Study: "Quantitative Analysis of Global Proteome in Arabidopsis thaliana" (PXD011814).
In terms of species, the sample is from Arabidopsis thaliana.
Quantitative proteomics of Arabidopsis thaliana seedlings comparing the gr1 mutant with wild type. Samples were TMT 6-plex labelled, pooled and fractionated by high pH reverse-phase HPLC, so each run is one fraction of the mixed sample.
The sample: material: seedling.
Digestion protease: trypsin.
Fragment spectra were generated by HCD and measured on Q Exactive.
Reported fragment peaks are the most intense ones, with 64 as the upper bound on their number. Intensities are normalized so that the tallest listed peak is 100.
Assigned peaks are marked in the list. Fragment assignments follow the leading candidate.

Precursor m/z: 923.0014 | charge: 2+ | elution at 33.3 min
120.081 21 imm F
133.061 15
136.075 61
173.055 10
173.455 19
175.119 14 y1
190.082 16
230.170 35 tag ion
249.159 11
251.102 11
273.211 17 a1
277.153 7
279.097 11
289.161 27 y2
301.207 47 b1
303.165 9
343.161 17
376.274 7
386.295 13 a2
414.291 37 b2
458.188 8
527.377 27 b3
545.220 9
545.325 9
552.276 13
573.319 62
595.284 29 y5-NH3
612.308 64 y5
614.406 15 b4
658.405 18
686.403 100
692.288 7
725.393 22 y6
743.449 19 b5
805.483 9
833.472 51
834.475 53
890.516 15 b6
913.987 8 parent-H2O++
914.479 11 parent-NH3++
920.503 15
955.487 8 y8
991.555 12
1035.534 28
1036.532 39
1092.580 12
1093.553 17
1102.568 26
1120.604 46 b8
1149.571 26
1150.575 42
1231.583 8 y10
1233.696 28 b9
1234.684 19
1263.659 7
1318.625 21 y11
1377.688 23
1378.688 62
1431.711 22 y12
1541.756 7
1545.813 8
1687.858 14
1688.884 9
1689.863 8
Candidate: [+229.1629]-AILSEFTEIPPENR (confident)
PTMs: a TMT 6/10/11-plex tag on the N-terminus; Chemical formula: C80[13C]4H134N19[15N]O26; Calculated monoisotopic mass: 1843.9883 Da; Precursor mass error: -0.0 ppm; Bond coverage: 10 of 13; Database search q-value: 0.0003; Precursor neutral mass: 1843.988 Da; Stretches of unproven order: T7-E8, P10-E12